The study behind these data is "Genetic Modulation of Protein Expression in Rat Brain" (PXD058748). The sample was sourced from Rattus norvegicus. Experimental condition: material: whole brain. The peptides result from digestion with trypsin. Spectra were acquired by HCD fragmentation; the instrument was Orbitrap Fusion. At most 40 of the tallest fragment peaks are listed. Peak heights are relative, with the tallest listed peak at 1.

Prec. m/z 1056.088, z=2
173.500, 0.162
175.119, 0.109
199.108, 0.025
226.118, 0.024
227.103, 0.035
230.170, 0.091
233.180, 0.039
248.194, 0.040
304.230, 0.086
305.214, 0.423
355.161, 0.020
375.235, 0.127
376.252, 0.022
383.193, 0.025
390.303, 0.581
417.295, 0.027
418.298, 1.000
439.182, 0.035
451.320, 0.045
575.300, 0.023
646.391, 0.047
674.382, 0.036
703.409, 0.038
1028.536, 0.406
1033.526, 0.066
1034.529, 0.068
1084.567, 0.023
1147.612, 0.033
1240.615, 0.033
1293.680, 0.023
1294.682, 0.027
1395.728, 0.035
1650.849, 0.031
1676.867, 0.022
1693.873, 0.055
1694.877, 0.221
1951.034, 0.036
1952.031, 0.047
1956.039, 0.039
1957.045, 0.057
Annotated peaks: 175.12 (y1), 375.24 (y3), 703.41 (y6), 1033.53 (y10), 1293.68 (y12), 1693.87 (y16), 418.30 (b1), 390.30 (a1), 199.11 (internal PT), 305.21 (intact tag), 1034.53 (y10 isotope), 1294.68 (y12 isotope)
Matches:
1. (+304.21)-LPTTTFIGGSENTLSLR (confidence 0.90)
Modified residues: a TMTpro tag on the N-terminus | Calculated mass: 2110.1595 Da | Explained intensity: 59% | Taxon: Rattus norvegicus | Observed mass: 2110.161 Da